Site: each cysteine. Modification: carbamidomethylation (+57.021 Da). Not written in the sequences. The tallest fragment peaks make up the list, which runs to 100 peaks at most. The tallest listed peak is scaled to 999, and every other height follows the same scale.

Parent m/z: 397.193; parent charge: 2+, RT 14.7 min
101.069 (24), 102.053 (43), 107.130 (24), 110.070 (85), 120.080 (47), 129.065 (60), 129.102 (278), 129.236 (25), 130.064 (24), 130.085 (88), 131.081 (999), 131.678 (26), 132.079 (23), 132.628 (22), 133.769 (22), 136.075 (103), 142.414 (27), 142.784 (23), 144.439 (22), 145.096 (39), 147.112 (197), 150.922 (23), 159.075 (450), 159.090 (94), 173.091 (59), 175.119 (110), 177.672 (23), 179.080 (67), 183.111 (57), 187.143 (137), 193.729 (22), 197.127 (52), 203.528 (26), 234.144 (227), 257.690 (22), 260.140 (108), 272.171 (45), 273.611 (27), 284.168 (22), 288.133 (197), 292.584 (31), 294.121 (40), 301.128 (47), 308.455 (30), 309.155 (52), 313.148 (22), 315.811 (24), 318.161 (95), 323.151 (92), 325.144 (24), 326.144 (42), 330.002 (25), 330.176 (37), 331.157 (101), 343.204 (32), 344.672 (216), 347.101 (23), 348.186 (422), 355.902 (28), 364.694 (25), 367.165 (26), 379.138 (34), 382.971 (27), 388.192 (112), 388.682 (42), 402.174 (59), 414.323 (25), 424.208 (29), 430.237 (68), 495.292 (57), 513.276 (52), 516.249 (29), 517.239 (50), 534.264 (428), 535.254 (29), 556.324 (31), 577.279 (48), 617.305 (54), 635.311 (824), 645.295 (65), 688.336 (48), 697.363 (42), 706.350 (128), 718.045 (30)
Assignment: SATWNSK (confidence 99%)
PTMs: none | Elemental formula: C34H52N10O12 | Share of listed intensity explained: 71% | Protein: Glutathione S-transferase Mu 5 (GSTM5, P46439) | Organism: Homo sapiens | Precursor neutral mass: 792.371 Da
Fragment ions: 131.081 a2, 635.311 y5, 159.075 b2, 534.264 y4, 348.186 y3, 129.102 y1-H2O, 234.144 y2, 344.672 y6-H2O 2+, 147.112 y1, 288.133 internal-TW, 706.350 y6, 388.192 precursor-H2O 2+, 260.140 internal-TW-CO, 331.157 y3-NH3, 318.161 y5 2+, 159.090 imm. W, 130.085 y1-NH3, 173.091 internal-AT, 402.174 internal-TWN, 617.305 y5-H2O, 309.155 y5-H2O 2+, 517.239 y4-NH3, 688.336 y6-H2O, 301.128 internal-WN, 388.682 precursor-NH3 2+, 145.096 internal-AT-CO, 330.176 y3-H2O, 516.249 y4-H2O

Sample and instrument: The sample under study is from Homo sapiens. The digestion used trypsin. Method used for fragmentation: HCD.